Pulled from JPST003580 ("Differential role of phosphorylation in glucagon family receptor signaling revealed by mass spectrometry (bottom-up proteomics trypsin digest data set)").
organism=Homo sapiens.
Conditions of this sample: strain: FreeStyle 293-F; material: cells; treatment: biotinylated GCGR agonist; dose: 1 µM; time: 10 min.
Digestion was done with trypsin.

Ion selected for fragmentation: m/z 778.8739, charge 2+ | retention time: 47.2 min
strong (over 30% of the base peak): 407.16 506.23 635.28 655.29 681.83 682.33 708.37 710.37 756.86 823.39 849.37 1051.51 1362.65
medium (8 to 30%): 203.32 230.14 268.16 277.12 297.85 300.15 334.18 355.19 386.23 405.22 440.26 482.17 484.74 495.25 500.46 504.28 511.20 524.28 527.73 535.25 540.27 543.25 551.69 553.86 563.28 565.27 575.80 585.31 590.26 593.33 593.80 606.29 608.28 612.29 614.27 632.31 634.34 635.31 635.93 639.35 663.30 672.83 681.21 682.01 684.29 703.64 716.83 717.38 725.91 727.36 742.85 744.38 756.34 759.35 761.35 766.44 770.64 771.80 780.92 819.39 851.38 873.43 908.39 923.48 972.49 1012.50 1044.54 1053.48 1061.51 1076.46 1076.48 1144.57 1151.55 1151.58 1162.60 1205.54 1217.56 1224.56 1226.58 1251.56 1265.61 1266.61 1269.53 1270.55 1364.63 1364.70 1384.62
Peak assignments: y4 (504.28), y6 +GF (708.37), y7 +D (823.39), y9 +EV (1051.51), y11 +DV (1265.61), y12 +P (1362.65), y12(2+) (681.83), b3 +[Carbamidomethyl]-HPD (407.16), b4 +V (506.23), b5 +E (635.28), b7 +VD (849.37), b9 +GF (1053.48), b11 +SE (1269.53), y12-H2O(2+) (672.83), b12-H2O (1364.63), int PDVEV (540.27), int PDVEVD (655.29), y12(2+) M+1 (682.33), y11 M+1 (1266.61)
Sequences that fit:
1. [Carbamidomethyl]-HPDVEVDGFSELR - likely, 75%
2. H[Carbamidomethyl]PDVEVDGFSELR - unlikely, 15%
Localization is not certain.